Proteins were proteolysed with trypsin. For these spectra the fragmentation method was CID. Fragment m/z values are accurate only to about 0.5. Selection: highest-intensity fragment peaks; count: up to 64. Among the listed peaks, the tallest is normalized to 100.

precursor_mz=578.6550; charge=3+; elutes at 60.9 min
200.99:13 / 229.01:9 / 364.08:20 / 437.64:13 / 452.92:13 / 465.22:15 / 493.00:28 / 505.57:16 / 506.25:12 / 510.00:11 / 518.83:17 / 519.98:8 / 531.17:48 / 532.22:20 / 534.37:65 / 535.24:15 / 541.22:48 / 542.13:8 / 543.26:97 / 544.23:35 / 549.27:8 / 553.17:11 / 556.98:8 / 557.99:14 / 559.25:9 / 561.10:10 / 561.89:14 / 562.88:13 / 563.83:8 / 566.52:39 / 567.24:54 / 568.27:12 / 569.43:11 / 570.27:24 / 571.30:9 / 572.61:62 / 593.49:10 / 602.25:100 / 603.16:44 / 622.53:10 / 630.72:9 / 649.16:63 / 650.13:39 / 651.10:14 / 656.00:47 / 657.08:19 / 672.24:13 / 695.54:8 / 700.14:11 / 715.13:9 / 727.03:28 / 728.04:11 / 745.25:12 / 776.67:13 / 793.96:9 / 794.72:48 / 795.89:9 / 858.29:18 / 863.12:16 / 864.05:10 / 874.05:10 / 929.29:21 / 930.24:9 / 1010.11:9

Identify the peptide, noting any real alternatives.
  KFPYIPGTDLAGEVVK	99%

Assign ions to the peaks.
y5 = 531.17, y6 = 602.25, y7 = 715.13, y11++ = 543.26, b5 = 649.16, b8++ = 452.92, b10++ = 567.24, b12++ = 630.72, b13++ = 695.54, b14++ = 745.25, b15++ = 794.72, precursor-H2O+++ = 572.61, y5 iso1 = 532.22, y6 iso1 = 603.16

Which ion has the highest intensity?
m/z 602.25 represents y6, namely the last 6 residues (AGEVVK), charge 1+.

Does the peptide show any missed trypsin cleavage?
Missed cleavage count: 1; located after K1.

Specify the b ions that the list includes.
b5, b8, b10, b12, b13, b14 and b15.

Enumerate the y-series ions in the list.
y5, y6, y7 and y11.